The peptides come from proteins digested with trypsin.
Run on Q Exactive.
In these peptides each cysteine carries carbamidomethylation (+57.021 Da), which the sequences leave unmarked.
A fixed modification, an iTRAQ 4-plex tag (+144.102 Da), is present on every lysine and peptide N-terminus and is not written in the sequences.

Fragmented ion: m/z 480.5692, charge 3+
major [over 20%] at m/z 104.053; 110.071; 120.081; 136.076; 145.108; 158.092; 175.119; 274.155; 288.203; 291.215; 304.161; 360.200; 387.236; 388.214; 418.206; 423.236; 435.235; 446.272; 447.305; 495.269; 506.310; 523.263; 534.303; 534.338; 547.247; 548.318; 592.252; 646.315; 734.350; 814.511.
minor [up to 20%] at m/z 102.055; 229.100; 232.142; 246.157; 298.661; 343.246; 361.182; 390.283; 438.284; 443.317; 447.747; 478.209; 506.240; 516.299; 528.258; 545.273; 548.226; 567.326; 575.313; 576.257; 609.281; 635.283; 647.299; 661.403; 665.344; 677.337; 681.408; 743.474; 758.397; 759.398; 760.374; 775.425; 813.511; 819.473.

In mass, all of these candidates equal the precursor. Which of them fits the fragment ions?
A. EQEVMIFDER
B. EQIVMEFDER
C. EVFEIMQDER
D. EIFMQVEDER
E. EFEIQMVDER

Choice D (EIFMQVEDER). Per candidate, the matched b and y ions number 3 for A, 3 for B, 4 for C, 8 for D and 3 for E.

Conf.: 0.99
Marked peaks:
102.055 E immonium
104.053 M immonium
120.081 F immonium
145.108 intact tag
158.092 y1-NH3
175.119 y1
246.157 a1
274.155 b1
304.161 y2
387.236 b2
506.240 internal FMQV
506.310 a3
534.303 b3
548.226 y4
647.299 y5
665.344 b4